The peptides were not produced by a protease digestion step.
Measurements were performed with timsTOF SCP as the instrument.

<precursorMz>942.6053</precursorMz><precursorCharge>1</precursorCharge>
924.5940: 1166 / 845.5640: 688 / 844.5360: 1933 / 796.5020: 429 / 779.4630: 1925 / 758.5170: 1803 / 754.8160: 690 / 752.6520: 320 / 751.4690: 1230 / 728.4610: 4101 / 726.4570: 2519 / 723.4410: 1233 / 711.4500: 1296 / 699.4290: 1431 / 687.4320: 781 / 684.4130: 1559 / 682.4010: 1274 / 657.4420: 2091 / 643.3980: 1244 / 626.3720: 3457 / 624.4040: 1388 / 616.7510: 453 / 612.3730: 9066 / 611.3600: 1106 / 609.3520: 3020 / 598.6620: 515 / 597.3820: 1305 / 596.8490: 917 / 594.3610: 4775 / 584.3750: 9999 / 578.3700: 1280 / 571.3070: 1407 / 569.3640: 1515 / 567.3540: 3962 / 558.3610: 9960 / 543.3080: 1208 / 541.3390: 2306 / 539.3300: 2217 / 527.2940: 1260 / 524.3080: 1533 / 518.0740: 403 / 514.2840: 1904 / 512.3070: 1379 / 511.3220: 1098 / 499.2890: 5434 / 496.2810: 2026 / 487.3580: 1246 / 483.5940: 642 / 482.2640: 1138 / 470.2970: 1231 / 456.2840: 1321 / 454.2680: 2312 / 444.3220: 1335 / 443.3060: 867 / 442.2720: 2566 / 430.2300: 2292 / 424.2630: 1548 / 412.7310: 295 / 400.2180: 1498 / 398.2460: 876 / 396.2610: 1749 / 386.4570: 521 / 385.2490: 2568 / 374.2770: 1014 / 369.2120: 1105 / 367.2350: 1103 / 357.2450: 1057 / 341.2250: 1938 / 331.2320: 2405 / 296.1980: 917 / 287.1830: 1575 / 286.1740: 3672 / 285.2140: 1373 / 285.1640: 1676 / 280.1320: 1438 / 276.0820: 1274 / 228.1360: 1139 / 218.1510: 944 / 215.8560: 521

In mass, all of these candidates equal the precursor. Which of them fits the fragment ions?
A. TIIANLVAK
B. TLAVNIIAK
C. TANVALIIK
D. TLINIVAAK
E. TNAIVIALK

Answer: B
The matched b and y ions number 4 for A, 11 for B, 1 for C, 4 for D and 6 for E.

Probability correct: 99%
Assigned peaks: 218.1510 y2+, 286.1740 b3+, 331.2320 y3+, 341.2250 internal-NII, 357.2450 a4+, 367.2350 b4-H2O+, 385.2490 b4+, 398.2460 internal-LAVN, 444.3220 y4+, 482.2640 b5-NH3+, 499.2890 b5+, 541.3390 y5-NH3+, 558.3610 y5+, 584.3750 a6+, 594.3610 b6-H2O+, 612.3730 b6+, 657.4420 y6+, 711.4500 y7-NH3+, 728.4610 y7+, 779.4630 b8-NH3+, 796.5020 b8+, 924.5940 parent-H2O+